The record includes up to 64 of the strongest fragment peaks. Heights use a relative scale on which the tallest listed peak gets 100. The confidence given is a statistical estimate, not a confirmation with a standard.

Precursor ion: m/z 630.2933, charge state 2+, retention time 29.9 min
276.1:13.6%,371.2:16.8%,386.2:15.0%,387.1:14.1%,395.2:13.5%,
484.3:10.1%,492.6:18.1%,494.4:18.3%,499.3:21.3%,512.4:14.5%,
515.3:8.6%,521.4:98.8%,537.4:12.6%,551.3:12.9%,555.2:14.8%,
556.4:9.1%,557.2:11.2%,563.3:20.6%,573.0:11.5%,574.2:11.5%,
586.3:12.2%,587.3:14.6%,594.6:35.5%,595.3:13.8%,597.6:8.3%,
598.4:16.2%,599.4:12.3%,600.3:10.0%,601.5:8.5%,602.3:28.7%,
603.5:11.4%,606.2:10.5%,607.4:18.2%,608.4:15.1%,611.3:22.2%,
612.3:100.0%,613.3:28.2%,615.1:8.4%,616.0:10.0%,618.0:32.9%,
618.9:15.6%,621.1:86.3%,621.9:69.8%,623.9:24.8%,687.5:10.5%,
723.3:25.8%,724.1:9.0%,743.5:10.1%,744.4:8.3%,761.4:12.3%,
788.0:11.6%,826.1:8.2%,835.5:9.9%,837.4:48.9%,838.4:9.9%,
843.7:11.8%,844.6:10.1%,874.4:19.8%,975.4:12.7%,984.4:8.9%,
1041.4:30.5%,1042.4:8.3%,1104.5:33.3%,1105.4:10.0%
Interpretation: AFGFNSHLTEH
Reliability: almost certain, 99%
Lower-ranked matches: nothing close
Chemical formula: C57H78N16O17
Calculated mass: 1258.5731 Da
Bond coverage: 9 of 10
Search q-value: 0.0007
Precursor neutral mass: 1258.572 Da
Cleavage: one end was not made by the enzyme
Residues whose order the peaks leave open: S6-H7
Fragment matches:
386.2 y(3)
499.3 y(4)
723.3 y(6)
837.4 y(7)
984.4 y(8)
1041.4 y(9)
521.4 y(9)^2+
594.6 y(10)^2+
276.1 b(3)
537.4 b(5)
761.4 b(7)
874.4 b(8)
975.4 b(9)
1104.5 b(10)
606.2 b(6)-18
395.2 a(4)
621.1 precursor-18^2+
724.1 y(6) isotope
838.4 y(7) isotope
1042.4 y(9) isotope
1105.4 b(10) isotope

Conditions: The sample: run type: standard; material: synthetic tryptic peptide pool. Precursors were fragmented using CID; instrument: Orbitrap Fusion ETD. The fragment scans are low resolution (about ±0.5 m/z). Source: synthetic peptides.